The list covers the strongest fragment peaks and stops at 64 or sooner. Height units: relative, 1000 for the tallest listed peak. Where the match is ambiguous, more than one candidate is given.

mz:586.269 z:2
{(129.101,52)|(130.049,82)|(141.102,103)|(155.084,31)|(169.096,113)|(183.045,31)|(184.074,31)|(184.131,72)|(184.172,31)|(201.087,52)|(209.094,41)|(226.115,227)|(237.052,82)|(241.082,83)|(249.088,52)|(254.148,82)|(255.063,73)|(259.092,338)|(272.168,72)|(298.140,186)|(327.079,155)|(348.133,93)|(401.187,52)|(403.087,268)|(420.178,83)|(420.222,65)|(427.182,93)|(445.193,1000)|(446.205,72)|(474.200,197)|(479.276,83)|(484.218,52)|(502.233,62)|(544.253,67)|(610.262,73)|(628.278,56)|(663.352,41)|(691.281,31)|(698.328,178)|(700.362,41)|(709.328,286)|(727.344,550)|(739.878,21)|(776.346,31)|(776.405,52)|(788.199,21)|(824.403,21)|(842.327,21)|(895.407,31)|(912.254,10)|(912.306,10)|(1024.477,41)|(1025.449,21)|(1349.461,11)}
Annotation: y3 +AEE = 348.133 | y4 +P = 445.193 | y5 +V = 544.253 | y7 +PG = 698.328 | b2 +M[Oxidation]T = 249.088 | b4 +PQ = 474.200 | b6 +PG = 628.278 | b7 +V = 727.344 | b8 +P = 824.403 | b10 +AE = 1024.477 | y1-H2O = 130.049 | y2-H2O = 259.092 | y4-H2O = 427.182 | b6-H2O = 610.262 | b7-H2O = 709.328 | a4 = 446.205 | PA-CO internal = 141.102 | PA internal = 169.096 | AE internal = 201.087 | PGV internal = 254.148 | PAE internal = 298.140
Call: M[Oxidation]TPQPGVPAEE
Reliability: 99%
Close rivals: none close
Mods: oxidation on M1 | Theoretical neutral mass: 1170.5227 Da | Matched intensity: 65% | Bond coverage: 6 of 10 | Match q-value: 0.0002 | Termini: one end was not made by the enzyme | Order taken from the database: M1-T2, P3-Q4, P5-G6, A9-E10

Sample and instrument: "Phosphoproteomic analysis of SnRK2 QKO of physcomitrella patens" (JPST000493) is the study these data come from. Recorded for this sample: organism: Physcomitrella patens. The sample was digested using trypsin. Spectra were acquired on TripleTOF 5600.